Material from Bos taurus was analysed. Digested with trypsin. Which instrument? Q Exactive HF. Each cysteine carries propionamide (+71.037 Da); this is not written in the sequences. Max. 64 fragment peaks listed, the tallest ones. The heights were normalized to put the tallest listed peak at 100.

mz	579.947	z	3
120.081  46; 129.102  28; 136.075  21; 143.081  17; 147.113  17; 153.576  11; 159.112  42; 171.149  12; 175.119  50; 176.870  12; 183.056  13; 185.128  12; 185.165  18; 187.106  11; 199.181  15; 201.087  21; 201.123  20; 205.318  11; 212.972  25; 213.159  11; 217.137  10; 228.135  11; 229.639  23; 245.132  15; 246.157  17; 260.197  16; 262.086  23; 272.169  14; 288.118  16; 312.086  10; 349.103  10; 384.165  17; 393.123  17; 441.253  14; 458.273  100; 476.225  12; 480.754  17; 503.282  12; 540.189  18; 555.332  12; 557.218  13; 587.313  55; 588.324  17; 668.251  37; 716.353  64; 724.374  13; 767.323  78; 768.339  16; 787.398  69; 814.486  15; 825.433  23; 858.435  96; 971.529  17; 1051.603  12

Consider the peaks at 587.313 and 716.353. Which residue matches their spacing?
Here the gap is 129.040, a match for glutamate (E) with its residue mass of 129.043.

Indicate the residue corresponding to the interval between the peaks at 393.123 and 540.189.
The observed gap, 147.066, agrees with the residue mass of phenylalanine (F), 147.068.

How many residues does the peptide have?
15 residues long.

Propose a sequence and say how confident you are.
NM[Oxidation]MFQVLAAEEPSVR (probable); NMM[Oxidation]FQVLAAEEPSVR (unlikely)
These differ only in where the modification sits.

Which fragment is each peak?
| m/z | ion |
|---|---|
| 120.081 | F immonium |
| 143.081 | internal-AA |
| 159.112 | internal-SV-CO |
| 175.119 | y1 |
| 185.128 | internal-LA |
| 185.165 | internal-VL-CO |
| 187.106 | internal-SV |
| 201.087 | internal-AE |
| 213.159 | internal-VL |
| 228.135 | internal-QV |
| 229.639 | y4++ |
| 262.086 | b2 |
| 393.123 | b3 |
| 441.253 | y4-NH3 |
| 458.273 | y4 |
| 540.189 | b4 |
| 587.313 | y5 |
| 668.251 | b5 |
| 716.353 | y6 |
| 767.323 | b6 |
| 787.398 | y7 |
| 858.435 | y8 |
| 971.529 | y9 |

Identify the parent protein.
Sepiapterin reductase (SPR, Q17QK8), residues 184 to 198.

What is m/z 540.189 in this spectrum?
Peak at m/z 540.189, assigned b4: the first 4 residues (NMMF), charge 1+.

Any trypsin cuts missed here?
Zero missed sites.